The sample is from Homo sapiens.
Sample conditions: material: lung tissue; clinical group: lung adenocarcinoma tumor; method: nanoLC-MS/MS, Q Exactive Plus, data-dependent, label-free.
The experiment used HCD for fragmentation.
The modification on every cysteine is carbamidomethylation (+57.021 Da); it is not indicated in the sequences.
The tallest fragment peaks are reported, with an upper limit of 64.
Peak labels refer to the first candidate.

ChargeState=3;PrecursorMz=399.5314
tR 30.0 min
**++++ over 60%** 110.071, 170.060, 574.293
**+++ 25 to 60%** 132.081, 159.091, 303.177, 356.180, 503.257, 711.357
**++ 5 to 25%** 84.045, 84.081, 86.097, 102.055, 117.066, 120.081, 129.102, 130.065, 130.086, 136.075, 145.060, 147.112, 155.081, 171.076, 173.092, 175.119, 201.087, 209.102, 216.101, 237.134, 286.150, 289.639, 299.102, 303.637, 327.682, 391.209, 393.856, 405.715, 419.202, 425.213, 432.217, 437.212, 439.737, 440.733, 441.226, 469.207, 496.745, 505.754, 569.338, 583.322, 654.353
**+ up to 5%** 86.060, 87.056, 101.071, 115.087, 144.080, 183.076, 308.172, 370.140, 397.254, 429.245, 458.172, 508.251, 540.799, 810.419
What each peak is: 175.119 -> y1; 303.177 -> y2; 432.217 -> y3; 503.257 -> y4; 574.293 -> y5; 711.357 -> y6; 356.180 -> y6++; 810.419 -> y7; 405.715 -> y7++; 505.754 -> y9++; 286.150 -> y2-NH3; 496.745 -> y9-H2O++; 393.856 -> parent-NH3+++; 173.092 -> internal EA-CO; 183.076 -> internal EA-H2O; 201.087 -> internal EA; 209.102 -> internal HA; 237.134 -> internal VH; 308.172 -> internal AVH; 437.212 -> internal EAVH; 84.045 -> imm(E-H2O); 101.071 -> imm(Q); 102.055 -> imm(E); 110.071 -> imm(H); 159.091 -> imm(W)
Match: WEAVHAAEQR
Match confidence: secure
Elemental formula: C52H77N17O16
Calculated mass: 1195.5734 Da
Precursor mass error: -0.9 ppm
Intensity explained: 55%
Observed mass: 1195.572 Da